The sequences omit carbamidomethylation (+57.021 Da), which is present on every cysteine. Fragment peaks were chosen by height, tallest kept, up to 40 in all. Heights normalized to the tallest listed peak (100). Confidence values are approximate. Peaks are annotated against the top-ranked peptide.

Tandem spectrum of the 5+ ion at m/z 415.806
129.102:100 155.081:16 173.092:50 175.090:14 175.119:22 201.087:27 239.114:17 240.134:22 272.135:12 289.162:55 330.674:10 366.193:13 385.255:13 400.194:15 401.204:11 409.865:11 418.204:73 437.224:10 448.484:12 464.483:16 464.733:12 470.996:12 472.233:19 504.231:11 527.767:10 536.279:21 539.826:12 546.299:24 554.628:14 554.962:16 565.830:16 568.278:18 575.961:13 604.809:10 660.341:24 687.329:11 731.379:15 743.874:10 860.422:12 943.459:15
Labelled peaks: 173.092 internal AE-CO, 175.090 a2, 175.119 y1, 201.087 internal AE, 239.114 internal TH, 272.135 y2-NH3, 289.162 y2, 330.674 y5++, 366.193 y6++, 400.194 y3-H2O, 418.204 y3, 472.233 y8-CH4SO++, 504.231 y8++, 536.279 y9-CH4SO++, 546.299 y4, 568.278 y9++, 660.341 y5, 687.329 y11++, 731.379 y6, 743.874 y12++, 860.422 y7, 943.459 y8-CH4SO
Putative peptide: MAEEKLTHKM[Oxidation]EANKENR
Conf.: secure, 99%
Mods: oxidation on M10
Molecular formula: C84H143N27O30S2
Theoretical neutral mass: 2073.9936 Da
Explained intensity: 60%
Cleavages seen: 11 of 16
Protein match: Stathmin (STMN1, P16949)
Stretches of unproven order: M1-K5, T7-H8

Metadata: Sample organism: Homo sapiens. Recorded for this sample: clinical group: histologically normal; time: fetal; material: ovary; extract: basic reversed-phase peptide fractionation; method: basic reversed-phase fractionation, LTQ Orbitrap Elite; fraction: 20. The enzyme used for digestion was trypsin. MS2 fragmentation method: HCD.